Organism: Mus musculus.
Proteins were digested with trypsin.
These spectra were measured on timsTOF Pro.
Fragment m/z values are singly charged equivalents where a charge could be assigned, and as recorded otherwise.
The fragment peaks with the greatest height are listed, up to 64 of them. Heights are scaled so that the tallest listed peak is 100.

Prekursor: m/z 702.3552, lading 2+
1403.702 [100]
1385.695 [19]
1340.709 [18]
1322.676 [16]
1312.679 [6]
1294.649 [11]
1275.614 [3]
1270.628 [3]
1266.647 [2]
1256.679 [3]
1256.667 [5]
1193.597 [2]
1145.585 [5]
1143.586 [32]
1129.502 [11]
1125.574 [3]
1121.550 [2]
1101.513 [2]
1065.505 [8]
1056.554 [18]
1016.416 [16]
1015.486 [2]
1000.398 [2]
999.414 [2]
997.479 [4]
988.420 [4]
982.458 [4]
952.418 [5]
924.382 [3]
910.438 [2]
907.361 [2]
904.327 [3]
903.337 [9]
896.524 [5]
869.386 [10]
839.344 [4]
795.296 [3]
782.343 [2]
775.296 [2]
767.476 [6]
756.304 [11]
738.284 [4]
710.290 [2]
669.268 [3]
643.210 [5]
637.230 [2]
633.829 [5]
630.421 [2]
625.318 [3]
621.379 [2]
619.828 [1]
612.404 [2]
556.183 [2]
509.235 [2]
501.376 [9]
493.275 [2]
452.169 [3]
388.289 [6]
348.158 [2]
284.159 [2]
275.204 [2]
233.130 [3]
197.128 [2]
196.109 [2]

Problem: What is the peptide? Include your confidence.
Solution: M[Oxidation]LSC[Carbamidomethyl]EHELLKK (0.99)

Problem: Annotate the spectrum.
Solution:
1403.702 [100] prec
1385.695 [19] n/a
1340.709 [18] n/a
1322.676 [16] n/a
1312.679 [6] n/a
1294.649 [11] n/a
1275.614 [3] n/a
1270.628 [3] n/a
1266.647 [2] n/a
1256.679 [3] n/a
1256.667 [5] y10
1193.597 [2] b10-CH4SO
1145.585 [5] n/a
1143.586 [32] y9
1129.502 [11] b9
1125.574 [3] y9-H2O
1121.550 [2] n/a
1101.513 [2] a9
1065.505 [8] b9-CH4SO
1056.554 [18] y8
1016.416 [16] b8
1015.486 [2] n/a
1000.398 [2] n/a
999.414 [2] n/a
997.479 [4] n/a
988.420 [4] a8
982.458 [4] n/a
952.418 [5] b8-CH4SO
924.382 [3] n/a
910.438 [2] n/a
907.361 [2] n/a
904.327 [3] n/a
903.337 [9] b7
896.524 [5] y7
869.386 [10] n/a
839.344 [4] n/a
795.296 [3] n/a
782.343 [2] n/a
775.296 [2] n/a
767.476 [6] y6
756.304 [11] n/a
738.284 [4] n/a
710.290 [2] b6-CH4SO
669.268 [3] n/a
643.210 [5] n/a
637.230 [2] b5
633.829 [5] n/a
630.421 [2] y5
625.318 [3] n/a
621.379 [2] n/a
619.828 [1] y10-H2O 2+
612.404 [2] y5-H2O
556.183 [2] C[Carbamidomethyl]EHE internal
509.235 [2] EHEL internal
501.376 [9] y4
493.275 [2] HELL internal
452.169 [3] b7 2+
388.289 [6] y3
348.158 [2] b3
284.159 [2] b3-CH4SO
275.204 [2] y2
233.130 [3] a2
197.128 [2] b2-CH4SO
196.109 [2] n/a

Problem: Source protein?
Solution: Cysteine-rich secretory protein 1 (Crisp1, Q03401), residues 221 to 231.

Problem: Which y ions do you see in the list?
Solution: y2, y3, y4, y5, y6, y7, y8, y9 and y10.